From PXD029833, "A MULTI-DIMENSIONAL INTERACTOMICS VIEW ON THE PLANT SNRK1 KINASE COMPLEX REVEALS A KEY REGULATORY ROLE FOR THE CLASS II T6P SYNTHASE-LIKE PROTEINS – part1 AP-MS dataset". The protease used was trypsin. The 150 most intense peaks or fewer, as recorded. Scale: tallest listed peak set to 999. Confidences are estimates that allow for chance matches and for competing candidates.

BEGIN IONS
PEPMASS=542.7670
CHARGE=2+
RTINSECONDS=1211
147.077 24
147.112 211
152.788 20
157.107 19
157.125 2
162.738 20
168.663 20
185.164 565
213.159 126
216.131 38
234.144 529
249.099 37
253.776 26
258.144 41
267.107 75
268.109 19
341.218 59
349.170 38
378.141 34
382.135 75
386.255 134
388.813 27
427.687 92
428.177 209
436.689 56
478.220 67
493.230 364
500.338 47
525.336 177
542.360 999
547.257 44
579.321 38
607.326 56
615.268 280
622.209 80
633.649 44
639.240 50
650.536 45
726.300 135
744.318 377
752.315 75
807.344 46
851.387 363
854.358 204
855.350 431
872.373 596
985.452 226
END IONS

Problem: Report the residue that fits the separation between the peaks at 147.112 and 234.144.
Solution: The gap amounts to 87.032; the matching residue is serine (S) at residue mass 87.032.

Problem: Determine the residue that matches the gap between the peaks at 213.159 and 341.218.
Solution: The step is 128.059; glutamine (Q) has residue mass 128.059 and matches it.

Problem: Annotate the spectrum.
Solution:
147.112 → y1
234.144 → y2
349.170 → y3
478.220 → y4
615.268 → y5
744.318 → y6
872.373 → y7
436.689 → y7++
985.452 → y8
493.230 → y8++
213.159 → b2
341.218 → b3
607.326 → b5
851.387 → b7
216.131 → y2-H2O
726.300 → y6-H2O
854.358 → y7-H2O
855.350 → y7-NH3
427.687 → y7-H2O++
428.177 → y7-NH3++
185.164 → a2
579.321 → a5
249.099 → int EH-H2O
267.107 → int EH
382.135 → int HED
268.109 → int EH M+1

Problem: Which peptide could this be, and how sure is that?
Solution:
  VLQEHEDSK, 99%

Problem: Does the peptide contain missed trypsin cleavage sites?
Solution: Count: 0.

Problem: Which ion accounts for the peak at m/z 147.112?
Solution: m/z 147.112 corresponds to y1, i.e. the last residue (K), charge 1+.

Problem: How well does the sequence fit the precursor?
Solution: Using the theoretical m/z of 542.7671, one obtains an error of -0.2 ppm.

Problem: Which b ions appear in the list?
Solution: b2, b3, b5 and b7.